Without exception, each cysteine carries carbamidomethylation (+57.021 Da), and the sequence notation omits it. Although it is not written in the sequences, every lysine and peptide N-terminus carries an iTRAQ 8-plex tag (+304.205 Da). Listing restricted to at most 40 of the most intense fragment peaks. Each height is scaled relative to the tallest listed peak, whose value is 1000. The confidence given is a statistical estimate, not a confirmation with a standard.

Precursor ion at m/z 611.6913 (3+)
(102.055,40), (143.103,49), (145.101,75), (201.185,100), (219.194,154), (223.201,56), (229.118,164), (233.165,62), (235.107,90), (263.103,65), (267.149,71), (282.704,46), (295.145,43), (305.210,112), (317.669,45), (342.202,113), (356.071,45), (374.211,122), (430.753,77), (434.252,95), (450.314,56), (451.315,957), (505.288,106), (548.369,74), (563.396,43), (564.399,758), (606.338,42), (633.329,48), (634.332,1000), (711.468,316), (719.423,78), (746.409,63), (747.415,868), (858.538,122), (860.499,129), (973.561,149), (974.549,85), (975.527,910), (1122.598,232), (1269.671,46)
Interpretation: EAEIIDFFLK
Confidence: high, 99%
Modifications: only the fixed ones
Molecular formula: C73[13C]14H137N17[15N]2O23
Calculated mass: 1832.0545 Da
Precursor error: -1.3 ppm
Intensity explained: 85%
Cleavages seen: 9 of 9
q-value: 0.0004
Measured neutral mass: 1832.052 Da
Order not fixed by the main ion series: none
Peak identities:
(102.055,40) [imm(E)], (143.103,49) [?], (145.101,75) [?], (201.185,100) [?], (219.194,154) [?], (223.201,56) [?], (229.118,164) [int. ID], (233.165,62) [?], (235.107,90) [int. DF-CO], (263.103,65) [int. DF], (267.149,71) [int. FF-CO], (282.704,46) [y2++], (295.145,43) [int. FF], (305.210,112) [tag ion], (317.669,45) [?], (342.202,113) [int. IID], (356.071,45) [?], (374.211,122) [?], (430.753,77) [?], (434.252,95) [b1+], (450.314,56) [?], (451.315,957) [y1+], (505.288,106) [b2+], (548.369,74) [?], (563.396,43) [?], (564.399,758) [y2+], (606.338,42) [a3+], (633.329,48) [?], (634.332,1000) [b3+], (711.468,316) [y3+], (719.423,78) [a4+], (746.409,63) [?], (747.415,868) [b4+], (858.538,122) [y4+], (860.499,129) [b5+], (973.561,149) [y5+], (974.549,85) [?], (975.527,910) [b6+], (1122.598,232) [b7+], (1269.671,46) [b8+]

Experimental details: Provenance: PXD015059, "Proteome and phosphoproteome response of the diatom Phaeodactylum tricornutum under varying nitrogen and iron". Sampled organism(s): Phaeodactylum tricornutum. Proteolysis was carried out with trypsin. Acquired on LTQ Orbitrap Velos.